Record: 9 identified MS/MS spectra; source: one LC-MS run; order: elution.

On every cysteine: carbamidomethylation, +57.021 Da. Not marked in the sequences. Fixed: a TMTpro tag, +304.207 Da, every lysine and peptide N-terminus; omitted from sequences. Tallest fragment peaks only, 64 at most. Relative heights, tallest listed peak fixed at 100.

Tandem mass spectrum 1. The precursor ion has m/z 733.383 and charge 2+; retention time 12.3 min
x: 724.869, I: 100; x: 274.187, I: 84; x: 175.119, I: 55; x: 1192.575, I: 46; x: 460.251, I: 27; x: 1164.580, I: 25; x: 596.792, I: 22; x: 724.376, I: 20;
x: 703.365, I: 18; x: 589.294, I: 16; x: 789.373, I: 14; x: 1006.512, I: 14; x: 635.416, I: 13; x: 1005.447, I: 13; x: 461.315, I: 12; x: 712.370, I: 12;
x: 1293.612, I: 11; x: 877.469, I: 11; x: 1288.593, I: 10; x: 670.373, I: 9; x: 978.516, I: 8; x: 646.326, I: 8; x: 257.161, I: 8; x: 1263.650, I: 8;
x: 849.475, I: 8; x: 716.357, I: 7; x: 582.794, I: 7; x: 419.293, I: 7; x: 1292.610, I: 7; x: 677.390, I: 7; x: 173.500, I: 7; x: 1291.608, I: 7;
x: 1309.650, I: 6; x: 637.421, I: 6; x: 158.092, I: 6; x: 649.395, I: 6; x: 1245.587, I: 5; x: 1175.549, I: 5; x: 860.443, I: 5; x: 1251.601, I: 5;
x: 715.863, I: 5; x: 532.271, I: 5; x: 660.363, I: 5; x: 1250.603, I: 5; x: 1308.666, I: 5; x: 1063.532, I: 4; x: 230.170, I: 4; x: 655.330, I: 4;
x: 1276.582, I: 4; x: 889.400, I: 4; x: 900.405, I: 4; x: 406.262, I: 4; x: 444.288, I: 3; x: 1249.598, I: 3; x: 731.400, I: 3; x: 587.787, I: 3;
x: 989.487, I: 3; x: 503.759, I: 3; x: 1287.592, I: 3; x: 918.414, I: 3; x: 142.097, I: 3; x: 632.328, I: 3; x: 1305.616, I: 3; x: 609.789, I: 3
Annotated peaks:
175.119 y1 +R
274.187 y2 +V
460.251 y4 +GE
589.294 y5 +E
789.373 y7 +AE
918.414 y8 +E
1005.447 y9 +S
461.315 b1 +R
677.390 b3 +SE
877.469 b5 +AE
1006.512 b6 +E
503.759 b6(2+)
1063.532 b7 +G
532.271 b7(2+)
1192.575 b8 +E
596.792 b8(2+)
646.326 b9(2+) +V
158.092 y1-NH3
257.161 y2-NH3
900.405 y8-H2O
660.363 b3-NH3
731.400 b4-NH3
860.443 b5-NH3
989.487 b6-NH3
1175.549 b8-NH3
587.787 b8-H2O(2+)
649.395 a3
849.475 a5
978.516 a6
1164.580 a8
724.376 precursor-H2O(2+)
724.869 precursor-NH3(2+)
Candidate sequences: {"RSEAEEGEVR": 0.99}

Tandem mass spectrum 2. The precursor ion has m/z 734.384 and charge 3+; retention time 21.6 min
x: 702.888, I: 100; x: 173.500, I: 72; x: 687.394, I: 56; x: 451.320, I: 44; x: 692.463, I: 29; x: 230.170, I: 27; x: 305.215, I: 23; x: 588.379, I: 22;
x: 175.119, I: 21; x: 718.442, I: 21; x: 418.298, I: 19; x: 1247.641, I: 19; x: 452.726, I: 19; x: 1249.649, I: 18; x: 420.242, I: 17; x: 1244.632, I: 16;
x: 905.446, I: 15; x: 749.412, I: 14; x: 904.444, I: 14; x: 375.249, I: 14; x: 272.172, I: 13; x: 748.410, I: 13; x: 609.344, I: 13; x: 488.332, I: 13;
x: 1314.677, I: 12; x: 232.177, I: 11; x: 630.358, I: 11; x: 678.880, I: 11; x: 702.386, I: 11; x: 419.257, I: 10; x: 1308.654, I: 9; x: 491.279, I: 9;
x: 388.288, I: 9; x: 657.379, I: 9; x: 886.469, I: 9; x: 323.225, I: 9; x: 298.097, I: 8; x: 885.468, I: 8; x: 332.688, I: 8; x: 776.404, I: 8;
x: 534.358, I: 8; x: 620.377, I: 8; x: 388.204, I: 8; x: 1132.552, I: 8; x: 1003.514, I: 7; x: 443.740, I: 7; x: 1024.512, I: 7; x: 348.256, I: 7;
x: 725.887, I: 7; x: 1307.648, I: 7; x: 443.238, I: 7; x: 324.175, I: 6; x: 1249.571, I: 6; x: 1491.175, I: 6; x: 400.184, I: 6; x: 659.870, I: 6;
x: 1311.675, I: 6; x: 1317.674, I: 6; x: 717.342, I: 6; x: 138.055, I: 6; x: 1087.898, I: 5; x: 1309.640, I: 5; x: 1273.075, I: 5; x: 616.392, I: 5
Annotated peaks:
451.320 y1 +K
588.379 y2 +H
748.410 y3 +C
885.468 y4 +H
443.238 y4(2+)
419.257 b1 +N
904.444 b6
1003.514 b7 +V
1132.552 b8 +E
305.215 tag ion
443.740 y4(2+) 13C
886.469 y4 13C
905.446 b6 13C
Candidate sequences: {"NGGNQEVEIAHCHK": 0.90}

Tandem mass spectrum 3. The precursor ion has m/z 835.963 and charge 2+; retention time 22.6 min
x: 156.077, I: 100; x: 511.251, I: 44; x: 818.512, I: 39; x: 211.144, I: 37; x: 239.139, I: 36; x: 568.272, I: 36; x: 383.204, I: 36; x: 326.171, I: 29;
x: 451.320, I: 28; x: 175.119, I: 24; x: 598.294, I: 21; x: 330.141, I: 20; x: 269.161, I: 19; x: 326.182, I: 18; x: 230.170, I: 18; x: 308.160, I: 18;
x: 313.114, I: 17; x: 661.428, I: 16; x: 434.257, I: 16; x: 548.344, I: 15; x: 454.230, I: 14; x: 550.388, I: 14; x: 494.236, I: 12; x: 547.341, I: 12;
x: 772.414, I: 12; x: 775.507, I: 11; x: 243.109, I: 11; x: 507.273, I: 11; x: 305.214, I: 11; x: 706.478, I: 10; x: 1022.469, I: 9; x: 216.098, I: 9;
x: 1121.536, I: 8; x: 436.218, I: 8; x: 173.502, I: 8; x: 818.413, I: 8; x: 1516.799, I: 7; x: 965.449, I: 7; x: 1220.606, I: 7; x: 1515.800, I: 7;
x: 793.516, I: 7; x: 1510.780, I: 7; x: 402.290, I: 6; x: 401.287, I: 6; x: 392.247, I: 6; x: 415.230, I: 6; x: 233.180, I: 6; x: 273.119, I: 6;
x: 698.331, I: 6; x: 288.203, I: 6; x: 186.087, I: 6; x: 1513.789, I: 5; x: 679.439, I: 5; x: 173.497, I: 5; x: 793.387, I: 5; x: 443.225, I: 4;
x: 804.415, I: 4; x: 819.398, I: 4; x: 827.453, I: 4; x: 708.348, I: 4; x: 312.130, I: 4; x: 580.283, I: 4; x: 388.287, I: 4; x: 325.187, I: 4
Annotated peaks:
451.320 y1 +K
550.388 y2 +V
706.478 y4 +GV
392.247 b1 +S
507.273 b2 +D
708.348 b4 +SN
965.449 b6 +EQ
1022.469 b7 +G
1121.536 b8 +V
1220.606 b9 +V
827.453 precursor-NH3(2+)
305.214 tag ion
Candidate sequences: {"SDSNEQGVVK": 0.90}

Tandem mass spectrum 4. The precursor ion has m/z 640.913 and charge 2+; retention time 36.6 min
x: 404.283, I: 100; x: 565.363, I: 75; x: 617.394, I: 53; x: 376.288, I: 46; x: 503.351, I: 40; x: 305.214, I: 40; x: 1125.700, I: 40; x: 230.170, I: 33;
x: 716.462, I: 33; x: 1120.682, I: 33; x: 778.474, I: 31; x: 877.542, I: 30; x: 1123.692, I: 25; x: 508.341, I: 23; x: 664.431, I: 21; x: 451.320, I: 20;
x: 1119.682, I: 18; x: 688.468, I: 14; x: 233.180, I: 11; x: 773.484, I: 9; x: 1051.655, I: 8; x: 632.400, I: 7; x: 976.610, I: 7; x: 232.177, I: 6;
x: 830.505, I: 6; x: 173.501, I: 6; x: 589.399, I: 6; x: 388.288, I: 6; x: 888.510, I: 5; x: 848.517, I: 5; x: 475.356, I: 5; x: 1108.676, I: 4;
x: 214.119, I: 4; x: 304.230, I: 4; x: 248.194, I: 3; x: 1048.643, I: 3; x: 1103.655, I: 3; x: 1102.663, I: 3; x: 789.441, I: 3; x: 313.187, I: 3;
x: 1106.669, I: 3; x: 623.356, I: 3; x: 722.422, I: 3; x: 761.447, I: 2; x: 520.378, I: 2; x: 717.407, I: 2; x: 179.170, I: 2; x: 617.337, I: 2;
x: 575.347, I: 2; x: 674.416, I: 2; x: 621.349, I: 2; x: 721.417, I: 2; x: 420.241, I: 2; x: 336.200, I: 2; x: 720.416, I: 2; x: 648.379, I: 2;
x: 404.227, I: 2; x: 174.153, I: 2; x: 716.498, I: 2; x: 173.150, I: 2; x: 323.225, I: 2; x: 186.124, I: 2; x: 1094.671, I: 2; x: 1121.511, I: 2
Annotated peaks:
451.320 y1 +K
508.341 y2 +G
565.363 y3 +G
664.431 y4 +V
778.474 y5 +N
877.542 y6 +V
404.283 b1 +V
503.351 b2 +V
617.394 b3 +N
716.462 b4 +V
773.484 b5 +G
830.505 b6 +G
761.447 y5-NH3
376.288 a1
475.356 a2
589.399 a3
688.468 a4
632.400 precursor-NH3(2+)
186.124 internal-VN-CO
214.119 internal-VN
313.187 internal-VNV
305.214 tag ion
Candidate sequences: {"VVNVGGK": 0.99}

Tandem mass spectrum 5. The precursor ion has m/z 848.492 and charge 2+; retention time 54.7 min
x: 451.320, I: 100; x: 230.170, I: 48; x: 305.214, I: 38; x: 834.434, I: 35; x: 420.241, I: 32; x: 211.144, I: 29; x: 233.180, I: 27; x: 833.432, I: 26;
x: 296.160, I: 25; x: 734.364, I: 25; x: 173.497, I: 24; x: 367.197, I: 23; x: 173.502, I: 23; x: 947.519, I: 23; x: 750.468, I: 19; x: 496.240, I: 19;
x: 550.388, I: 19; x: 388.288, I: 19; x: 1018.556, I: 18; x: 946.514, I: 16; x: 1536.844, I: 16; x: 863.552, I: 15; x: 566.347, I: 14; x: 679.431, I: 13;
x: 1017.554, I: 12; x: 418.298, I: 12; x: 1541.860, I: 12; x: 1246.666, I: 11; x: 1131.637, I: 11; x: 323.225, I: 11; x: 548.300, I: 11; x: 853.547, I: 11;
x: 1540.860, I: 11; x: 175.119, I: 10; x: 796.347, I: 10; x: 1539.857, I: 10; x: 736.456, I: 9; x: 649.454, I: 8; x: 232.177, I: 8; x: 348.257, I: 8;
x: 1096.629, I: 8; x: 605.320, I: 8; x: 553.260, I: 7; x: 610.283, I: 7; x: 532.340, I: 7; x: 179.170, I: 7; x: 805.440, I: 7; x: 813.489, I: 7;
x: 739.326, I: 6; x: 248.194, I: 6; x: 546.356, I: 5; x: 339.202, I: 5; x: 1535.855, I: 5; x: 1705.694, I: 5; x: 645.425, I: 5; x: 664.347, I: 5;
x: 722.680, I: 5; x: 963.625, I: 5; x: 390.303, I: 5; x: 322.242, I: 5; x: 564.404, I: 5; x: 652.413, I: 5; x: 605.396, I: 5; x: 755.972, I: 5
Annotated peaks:
451.320 y1 +K
566.347 y2 +D
679.431 y3 +L
750.468 y4 +A
863.552 y5 +I
420.241 b1 +D
548.300 b2 +Q
605.320 b3 +G
734.364 b4 +E
833.432 b5 +V
946.514 b6 +I
1017.554 b7 +A
805.440 a5
305.214 tag ion
Candidate sequences: {"DQGEVIALDK": 0.99}

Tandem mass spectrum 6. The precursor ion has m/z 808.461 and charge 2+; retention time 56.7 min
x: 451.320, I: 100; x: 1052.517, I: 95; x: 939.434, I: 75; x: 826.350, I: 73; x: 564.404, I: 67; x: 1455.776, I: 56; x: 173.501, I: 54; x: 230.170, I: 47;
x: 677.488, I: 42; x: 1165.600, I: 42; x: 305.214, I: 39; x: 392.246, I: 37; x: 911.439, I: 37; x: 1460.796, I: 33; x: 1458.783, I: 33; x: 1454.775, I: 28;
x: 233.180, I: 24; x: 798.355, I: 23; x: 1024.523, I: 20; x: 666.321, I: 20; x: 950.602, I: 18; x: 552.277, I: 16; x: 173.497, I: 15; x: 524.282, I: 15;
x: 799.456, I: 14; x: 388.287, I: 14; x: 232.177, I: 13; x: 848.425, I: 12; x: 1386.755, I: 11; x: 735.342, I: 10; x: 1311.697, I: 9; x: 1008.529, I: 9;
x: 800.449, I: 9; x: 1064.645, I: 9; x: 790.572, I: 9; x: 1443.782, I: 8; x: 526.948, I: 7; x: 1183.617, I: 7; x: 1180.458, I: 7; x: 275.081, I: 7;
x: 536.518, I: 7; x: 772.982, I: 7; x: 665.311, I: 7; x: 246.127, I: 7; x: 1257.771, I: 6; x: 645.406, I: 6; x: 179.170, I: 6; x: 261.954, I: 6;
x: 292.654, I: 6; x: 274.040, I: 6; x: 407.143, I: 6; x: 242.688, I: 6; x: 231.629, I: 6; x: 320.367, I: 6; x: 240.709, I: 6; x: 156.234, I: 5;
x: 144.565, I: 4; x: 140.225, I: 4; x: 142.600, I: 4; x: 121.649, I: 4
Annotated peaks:
451.320 y1 +K
564.404 y2 +L
677.488 y3 +L
790.572 y4 +L
950.602 y5 +C
1064.645 y6 +N
392.246 b1 +S
552.277 b2 +C
666.321 b3 +N
826.350 b4 +C
939.434 b5 +L
1052.517 b6 +L
1165.600 b7 +L
524.282 a2
798.355 a4
911.439 a5
1024.523 a6
799.456 precursor-H2O(2+)
275.081 internal-CN
305.214 tag ion
Candidate sequences: {"SCNCLLLK": 0.99}

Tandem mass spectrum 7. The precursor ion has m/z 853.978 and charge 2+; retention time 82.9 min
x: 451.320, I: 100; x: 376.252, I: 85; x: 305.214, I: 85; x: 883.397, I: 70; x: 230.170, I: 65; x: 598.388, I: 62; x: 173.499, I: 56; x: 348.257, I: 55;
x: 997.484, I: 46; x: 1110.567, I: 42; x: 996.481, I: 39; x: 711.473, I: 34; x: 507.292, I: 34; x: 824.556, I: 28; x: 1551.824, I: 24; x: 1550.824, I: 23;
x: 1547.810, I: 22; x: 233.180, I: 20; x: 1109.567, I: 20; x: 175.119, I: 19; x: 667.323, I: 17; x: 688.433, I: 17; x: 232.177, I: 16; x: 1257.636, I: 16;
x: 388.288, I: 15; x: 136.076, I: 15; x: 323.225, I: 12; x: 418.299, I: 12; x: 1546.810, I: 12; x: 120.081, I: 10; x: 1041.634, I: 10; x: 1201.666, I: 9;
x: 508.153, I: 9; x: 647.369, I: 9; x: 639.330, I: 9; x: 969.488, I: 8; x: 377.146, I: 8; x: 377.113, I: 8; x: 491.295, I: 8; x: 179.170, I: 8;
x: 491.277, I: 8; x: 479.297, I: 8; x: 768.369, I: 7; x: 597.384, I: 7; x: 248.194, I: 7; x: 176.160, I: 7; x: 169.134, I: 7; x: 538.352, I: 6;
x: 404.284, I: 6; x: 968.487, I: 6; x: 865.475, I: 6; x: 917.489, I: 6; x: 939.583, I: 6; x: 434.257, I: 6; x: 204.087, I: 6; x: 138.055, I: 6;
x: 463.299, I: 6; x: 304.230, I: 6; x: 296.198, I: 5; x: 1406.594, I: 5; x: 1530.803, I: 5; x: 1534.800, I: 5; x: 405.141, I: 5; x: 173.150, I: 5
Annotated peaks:
451.320 y1 +K
598.388 y2 +F
711.473 y3 +L
824.556 y4 +I
939.583 y5 +D
376.252 b1 +A
507.292 b2 +M
667.323 b3 +C
768.369 b4 +T
883.397 b5 +D
996.481 b6 +I
1109.567 b7 +L
348.257 a1
479.297 a2
639.330 a3
968.487 a6
377.113 internal-CTD
508.153 internal-MCTD
120.081 Imm-F
305.214 tag ion
997.484 b6 13C
Candidate sequences: {"AMCTDILFK": 0.99}

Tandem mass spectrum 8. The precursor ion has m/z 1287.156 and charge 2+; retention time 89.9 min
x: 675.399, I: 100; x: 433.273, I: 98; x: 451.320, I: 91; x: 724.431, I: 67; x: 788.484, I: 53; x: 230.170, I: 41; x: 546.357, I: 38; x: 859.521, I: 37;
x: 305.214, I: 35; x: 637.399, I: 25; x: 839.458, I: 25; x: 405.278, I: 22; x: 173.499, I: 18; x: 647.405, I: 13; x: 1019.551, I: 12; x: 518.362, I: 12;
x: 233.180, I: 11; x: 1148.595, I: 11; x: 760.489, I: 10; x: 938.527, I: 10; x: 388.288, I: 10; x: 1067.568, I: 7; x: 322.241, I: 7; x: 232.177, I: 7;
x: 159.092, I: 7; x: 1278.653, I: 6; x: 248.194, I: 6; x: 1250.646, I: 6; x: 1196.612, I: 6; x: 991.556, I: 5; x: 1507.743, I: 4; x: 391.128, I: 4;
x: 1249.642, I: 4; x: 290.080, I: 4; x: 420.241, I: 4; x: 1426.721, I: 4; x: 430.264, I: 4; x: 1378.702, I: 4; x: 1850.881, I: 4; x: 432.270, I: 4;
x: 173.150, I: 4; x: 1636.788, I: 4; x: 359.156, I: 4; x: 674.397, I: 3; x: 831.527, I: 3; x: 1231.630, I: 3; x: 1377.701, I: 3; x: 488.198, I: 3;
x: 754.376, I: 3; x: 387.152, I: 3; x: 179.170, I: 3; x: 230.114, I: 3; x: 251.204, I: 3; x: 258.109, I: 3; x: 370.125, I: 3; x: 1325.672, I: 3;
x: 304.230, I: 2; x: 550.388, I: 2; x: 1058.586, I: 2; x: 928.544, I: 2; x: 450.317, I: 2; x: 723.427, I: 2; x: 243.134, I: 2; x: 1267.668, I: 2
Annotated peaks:
451.320 y1 +K
637.399 y2 +W
724.431 y3 +S
839.458 y4 +D
938.527 y5 +V
1067.568 y6 +E
1196.612 y7 +E
433.273 b1 +Q
546.357 b2 +L
675.399 b3 +E
788.484 b4 +L
859.521 b5 +A
1019.551 b6 +C
1148.595 b7 +E
1249.642 b8 +T
1377.701 b9 +Q
1231.630 b8-H2O
405.278 a1
518.362 a2
647.405 a3
760.489 a4
831.527 a5
991.556 a6
1278.653 precursor-NH3(2+)
230.114 internal-TQ
243.134 internal-LE
258.109 internal-QE
290.080 internal-CE
359.156 internal-ETQ
387.152 internal-QEE
391.128 internal-CET
488.198 internal-ETQE
159.092 Imm-W
305.214 tag ion
1250.646 b8 13C
1378.702 b9 13C
Candidate sequences: {"QLELACETQEEVDSWK": 0.99}

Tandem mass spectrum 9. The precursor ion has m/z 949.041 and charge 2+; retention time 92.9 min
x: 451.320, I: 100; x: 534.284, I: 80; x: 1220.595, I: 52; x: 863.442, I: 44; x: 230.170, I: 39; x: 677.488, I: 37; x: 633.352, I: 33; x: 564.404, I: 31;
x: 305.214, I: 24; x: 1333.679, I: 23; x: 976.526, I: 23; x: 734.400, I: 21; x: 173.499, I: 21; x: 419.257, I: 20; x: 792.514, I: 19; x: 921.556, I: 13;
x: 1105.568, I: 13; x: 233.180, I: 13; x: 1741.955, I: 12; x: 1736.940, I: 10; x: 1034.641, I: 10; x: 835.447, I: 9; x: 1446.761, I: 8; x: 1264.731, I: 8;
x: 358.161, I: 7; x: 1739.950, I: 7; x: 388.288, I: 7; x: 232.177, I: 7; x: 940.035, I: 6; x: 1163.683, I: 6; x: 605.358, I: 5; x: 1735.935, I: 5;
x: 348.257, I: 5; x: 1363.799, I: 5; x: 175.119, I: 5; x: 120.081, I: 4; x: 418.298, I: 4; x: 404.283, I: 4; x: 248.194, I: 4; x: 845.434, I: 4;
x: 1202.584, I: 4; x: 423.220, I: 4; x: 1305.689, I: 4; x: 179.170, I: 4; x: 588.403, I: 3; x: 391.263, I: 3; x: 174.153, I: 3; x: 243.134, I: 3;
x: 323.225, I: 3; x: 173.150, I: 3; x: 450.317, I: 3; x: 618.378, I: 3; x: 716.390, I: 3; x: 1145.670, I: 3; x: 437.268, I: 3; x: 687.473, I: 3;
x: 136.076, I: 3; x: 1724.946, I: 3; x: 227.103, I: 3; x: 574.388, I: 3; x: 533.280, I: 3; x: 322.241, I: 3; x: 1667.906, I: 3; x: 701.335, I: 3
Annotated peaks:
451.320 y1 +K
564.404 y2 +I
677.488 y3 +L
792.514 y4 +D
921.556 y5 +E
1034.641 y6 +L
1163.683 y7 +E
1264.731 y8 +T
1363.799 y9 +V
419.257 b1 +N
534.284 b2 +D
633.352 b3 +V
734.400 b4 +T
863.442 b5 +E
976.526 b6 +L
1105.568 b7 +E
1220.595 b8 +D
1333.679 b9 +L
1446.761 b10 +I
1145.670 y7-H2O
716.390 b4-H2O
845.434 b5-H2O
1202.584 b8-H2O
391.263 a1
605.358 a3
835.447 a5
1305.689 a9
940.035 precursor-H2O(2+)
243.134 internal-EL
358.161 internal-LED
305.214 tag ion
Candidate sequences: {"NDVTELEDLIK": 0.99}

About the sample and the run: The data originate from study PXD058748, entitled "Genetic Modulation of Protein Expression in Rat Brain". Sample origin: Rattus norvegicus. Sample details: material: whole brain. Protein digestion was performed with trypsin. The instrument was Orbitrap Fusion, and the fragmentation method was HCD.